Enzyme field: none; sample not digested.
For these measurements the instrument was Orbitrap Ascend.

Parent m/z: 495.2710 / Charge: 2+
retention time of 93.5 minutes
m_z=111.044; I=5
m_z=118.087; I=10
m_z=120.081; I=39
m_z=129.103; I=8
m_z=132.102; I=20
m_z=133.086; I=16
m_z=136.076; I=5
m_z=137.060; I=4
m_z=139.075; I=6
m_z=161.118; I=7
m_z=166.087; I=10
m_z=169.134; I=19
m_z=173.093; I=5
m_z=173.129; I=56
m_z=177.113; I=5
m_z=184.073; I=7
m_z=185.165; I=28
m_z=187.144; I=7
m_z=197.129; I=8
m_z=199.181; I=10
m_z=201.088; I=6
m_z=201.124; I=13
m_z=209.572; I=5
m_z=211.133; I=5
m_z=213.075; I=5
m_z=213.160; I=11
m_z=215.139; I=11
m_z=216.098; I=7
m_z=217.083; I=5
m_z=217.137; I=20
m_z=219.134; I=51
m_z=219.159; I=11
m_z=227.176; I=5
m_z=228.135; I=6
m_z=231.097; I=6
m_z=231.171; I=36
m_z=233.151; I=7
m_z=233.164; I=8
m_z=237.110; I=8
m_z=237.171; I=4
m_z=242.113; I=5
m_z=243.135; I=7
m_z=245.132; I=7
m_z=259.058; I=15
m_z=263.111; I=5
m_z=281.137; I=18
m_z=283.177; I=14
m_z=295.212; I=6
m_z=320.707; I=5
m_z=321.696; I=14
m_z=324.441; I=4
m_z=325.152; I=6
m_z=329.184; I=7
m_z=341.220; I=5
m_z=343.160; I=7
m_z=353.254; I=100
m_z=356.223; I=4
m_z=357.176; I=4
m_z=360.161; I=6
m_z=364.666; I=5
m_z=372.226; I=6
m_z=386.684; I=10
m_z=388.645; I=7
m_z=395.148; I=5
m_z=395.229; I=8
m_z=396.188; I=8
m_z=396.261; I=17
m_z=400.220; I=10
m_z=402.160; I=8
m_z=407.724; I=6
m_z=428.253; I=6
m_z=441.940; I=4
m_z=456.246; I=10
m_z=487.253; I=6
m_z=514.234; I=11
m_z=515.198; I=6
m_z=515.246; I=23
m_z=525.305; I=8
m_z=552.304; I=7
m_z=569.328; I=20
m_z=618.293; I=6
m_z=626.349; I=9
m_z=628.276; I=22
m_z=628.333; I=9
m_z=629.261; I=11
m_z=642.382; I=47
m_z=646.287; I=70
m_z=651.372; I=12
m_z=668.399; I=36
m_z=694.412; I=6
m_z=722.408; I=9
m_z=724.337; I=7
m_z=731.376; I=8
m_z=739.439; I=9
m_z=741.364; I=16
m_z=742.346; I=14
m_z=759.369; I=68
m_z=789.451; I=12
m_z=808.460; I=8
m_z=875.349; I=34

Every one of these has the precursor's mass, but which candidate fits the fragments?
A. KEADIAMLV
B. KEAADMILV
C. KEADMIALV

KEAADMILV, option B. The b and y ions that match come to 5 for A, 7 for B and 4 for C.

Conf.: very strong, 99%
Assigned peaks: 118.09 = y1, 213.16 = y2-H2O, 231.17 = y2, 329.18 = b3, 360.16 = int DMI, 372.23 = a4, 400.22 = b4, 487.25 = a5, 515.25 = b5, 618.29 = a6, 628.28 = b6-H2O, 629.26 = b6-NH3, 646.29 = b6, 731.38 = a7, 741.36 = b7-H2O, 742.35 = b7-NH3, 759.37 = b7